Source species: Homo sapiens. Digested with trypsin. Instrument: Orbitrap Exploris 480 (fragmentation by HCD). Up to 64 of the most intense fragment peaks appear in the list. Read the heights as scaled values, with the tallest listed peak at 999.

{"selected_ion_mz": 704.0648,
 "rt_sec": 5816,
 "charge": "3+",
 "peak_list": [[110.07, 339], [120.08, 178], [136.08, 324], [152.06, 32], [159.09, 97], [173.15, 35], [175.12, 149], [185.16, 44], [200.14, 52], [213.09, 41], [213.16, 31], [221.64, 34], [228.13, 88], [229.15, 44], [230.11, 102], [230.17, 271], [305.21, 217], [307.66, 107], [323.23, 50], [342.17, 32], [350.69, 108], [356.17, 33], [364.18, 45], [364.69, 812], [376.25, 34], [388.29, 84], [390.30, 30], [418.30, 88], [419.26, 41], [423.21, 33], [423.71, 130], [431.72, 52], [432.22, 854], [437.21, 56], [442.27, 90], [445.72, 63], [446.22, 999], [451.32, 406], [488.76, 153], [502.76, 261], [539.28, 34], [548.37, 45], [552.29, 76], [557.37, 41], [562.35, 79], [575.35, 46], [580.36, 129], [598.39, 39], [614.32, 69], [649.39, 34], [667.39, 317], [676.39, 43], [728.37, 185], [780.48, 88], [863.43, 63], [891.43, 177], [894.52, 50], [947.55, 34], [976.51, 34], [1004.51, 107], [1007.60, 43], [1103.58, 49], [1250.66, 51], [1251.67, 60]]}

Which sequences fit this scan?
(tmtpro)-HGDNYLVLNLSEK(tmtpro)
Confidence: very strong

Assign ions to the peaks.
451.32 is y1 | 580.36 is y2 | 667.39 is y3 | 780.48 is y4 | 894.52 is y5 | 1007.60 is y6 | 442.27 is b1 | 221.64 is b1^2 | 614.32 is b3 | 307.66 is b3^2 | 728.37 is b4 | 364.69 is b4^2 | 891.43 is b5 | 446.22 is b5^2 | 1004.51 is b6 | 502.76 is b6^2 | 1103.58 is b7 | 552.29 is b7^2 | 562.35 is y2-18 | 649.39 is y3-18 | 356.17 is b4-17^2 | 437.21 is b5-18^2 | 863.43 is a5 | 976.51 is a6 | 185.16 is int LV-28 | 200.14 is int LN-28 | 213.16 is int LV | 228.13 is int LN | 110.07 is imm(H) | 136.08 is imm(Y) | 305.21 is whole tag

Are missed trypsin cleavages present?
None were missed.

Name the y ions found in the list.
y1, y2, y3, y4, y5 and y6.

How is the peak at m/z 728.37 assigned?
That peak, m/z 728.37, is b4: the first 4 residues (HGDN), charge 1+.